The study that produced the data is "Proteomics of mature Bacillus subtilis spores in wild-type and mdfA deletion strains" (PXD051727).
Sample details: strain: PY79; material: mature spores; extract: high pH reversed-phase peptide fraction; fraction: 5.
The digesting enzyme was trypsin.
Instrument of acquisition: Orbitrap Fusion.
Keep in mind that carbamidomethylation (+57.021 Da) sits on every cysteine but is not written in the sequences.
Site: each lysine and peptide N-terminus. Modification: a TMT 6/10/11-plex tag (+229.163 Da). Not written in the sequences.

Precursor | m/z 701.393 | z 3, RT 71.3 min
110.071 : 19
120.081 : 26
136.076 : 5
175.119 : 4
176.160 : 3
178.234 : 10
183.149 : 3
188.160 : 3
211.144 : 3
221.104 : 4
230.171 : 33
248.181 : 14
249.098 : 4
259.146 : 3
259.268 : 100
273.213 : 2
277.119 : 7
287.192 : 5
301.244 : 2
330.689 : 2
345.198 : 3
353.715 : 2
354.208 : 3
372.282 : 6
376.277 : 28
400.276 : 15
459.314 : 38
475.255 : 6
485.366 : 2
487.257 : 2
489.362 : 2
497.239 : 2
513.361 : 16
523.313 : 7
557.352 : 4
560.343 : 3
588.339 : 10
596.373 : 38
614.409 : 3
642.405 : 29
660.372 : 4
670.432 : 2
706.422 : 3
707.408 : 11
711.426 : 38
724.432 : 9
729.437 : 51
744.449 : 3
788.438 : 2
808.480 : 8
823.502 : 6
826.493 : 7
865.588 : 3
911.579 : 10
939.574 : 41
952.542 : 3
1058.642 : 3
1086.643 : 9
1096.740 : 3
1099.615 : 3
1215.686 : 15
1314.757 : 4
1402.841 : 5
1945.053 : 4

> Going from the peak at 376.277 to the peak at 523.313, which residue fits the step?
The difference is 147.036, which corresponds to methionine (M) with oxidation, residue mass 147.035.

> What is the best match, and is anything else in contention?
* GIIESPLFEVQHM(ox)K (prob. 99%)

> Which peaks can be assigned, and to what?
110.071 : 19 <imm. H>
120.081 : 26 <imm. F>
136.076 : 5 <none>
175.119 : 4 <none>
176.160 : 3 <none>
178.234 : 10 <none>
183.149 : 3 <int(PL-CO)>
188.160 : 3 <none>
211.144 : 3 <int(PL)>
221.104 : 4 <none>
230.171 : 33 <intact tag>
248.181 : 14 <none>
249.098 : 4 <none>
259.146 : 3 <none>
259.268 : 100 <none>
273.213 : 2 <none>
277.119 : 7 <int(FE)>
287.192 : 5 <b1>
301.244 : 2 <none>
330.689 : 2 <y3^2>
345.198 : 3 <none>
353.715 : 2 <none>
354.208 : 3 <none>
372.282 : 6 <a2>
376.277 : 28 <y1>
400.276 : 15 <b2>
459.314 : 38 <y2-CH4SO>
475.255 : 6 <none>
485.366 : 2 <a3>
487.257 : 2 <int(PLFE)>
489.362 : 2 <none>
497.239 : 2 <none>
513.361 : 16 <b3>
523.313 : 7 <y2>
557.352 : 4 <none>
560.343 : 3 <none>
588.339 : 10 <none>
596.373 : 38 <y3-CH4SO>
614.409 : 3 <a4>
642.405 : 29 <b4>
660.372 : 4 <y3>
670.432 : 2 <none>
706.422 : 3 <none>
707.408 : 11 <none>
711.426 : 38 <b5-H2O>
724.432 : 9 <y4-CH4SO>
729.437 : 51 <b5>
744.449 : 3 <none>
788.438 : 2 <y4>
808.480 : 8 <b6-H2O>
823.502 : 6 <y5-CH4SO>
826.493 : 7 <b6>
865.588 : 3 <none>
911.579 : 10 <a7>
939.574 : 41 <b7>
952.542 : 3 <y6-CH4SO>
1058.642 : 3 <a8>
1086.643 : 9 <b8>
1096.740 : 3 <none>
1099.615 : 3 <y7-CH4SO>
1215.686 : 15 <b9>
1314.757 : 4 <b10>
1402.841 : 5 <none>
1945.053 : 4 <none>

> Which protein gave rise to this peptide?
Probable D-serine dehydratase (dsdA, P54555), residues 74 to 87.

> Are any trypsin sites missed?
Count: 0.